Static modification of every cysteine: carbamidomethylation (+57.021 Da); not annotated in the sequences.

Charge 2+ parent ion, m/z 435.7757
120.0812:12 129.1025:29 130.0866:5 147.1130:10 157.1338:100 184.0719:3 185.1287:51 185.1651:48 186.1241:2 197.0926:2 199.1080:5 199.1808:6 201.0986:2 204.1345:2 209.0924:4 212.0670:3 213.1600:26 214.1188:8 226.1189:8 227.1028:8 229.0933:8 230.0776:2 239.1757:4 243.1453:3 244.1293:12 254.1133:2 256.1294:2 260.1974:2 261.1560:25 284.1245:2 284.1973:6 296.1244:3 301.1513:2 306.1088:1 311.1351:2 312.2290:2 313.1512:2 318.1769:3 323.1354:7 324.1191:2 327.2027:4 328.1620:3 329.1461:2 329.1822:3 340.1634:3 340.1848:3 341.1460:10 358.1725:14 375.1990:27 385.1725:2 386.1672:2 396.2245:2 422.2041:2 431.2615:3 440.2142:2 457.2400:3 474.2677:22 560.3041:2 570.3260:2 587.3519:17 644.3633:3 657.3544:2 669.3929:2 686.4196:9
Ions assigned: 147.11: y1 +K, 261.16: y2 +N, 375.20: y3 +N, 474.27: y4 +V, 587.35: y5 +L, 686.42: y6 +V, 185.13: b2 +AL, 284.20: b3 +V, 129.10: y1-H2O, 130.09: y1-NH3, 243.15: y2-H2O, 244.13: y2-NH3, 358.17: y3-NH3, 457.24: y4-NH3, 570.33: y5-NH3, 669.39: y6-NH3, 157.13: a2, 185.17: internal-LV-CO, 186.12: internal-VN-CO, 201.10: internal-NN-CO, 213.16: internal-LV, 214.12: internal-VN, 229.09: internal-NN, 312.23: internal-VLV, 327.20: internal-LVN, 328.16: internal-VNN
Match: ALVLVNNK 99%
Chemical formula: C39H71N11O11
Precursor error: +3.9 ppm
Matched intensity: 78%
Source protein: Biglycan (Bgn, P28653)
Location: 119-126
Specificity: one end was not made by the enzyme
Order not shown by the fragments: A1-L2

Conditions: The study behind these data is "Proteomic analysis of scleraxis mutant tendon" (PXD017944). The origin of the sample is Mus musculus. Experimental condition: material: plantaris tendon; genotype: wild type; treatment: mechanical overload; time: 7 days overload; extract: 4 M guanidine-HCl soluble fraction. The peptides come from proteins digested with trypsin. The data come from Q Exactive.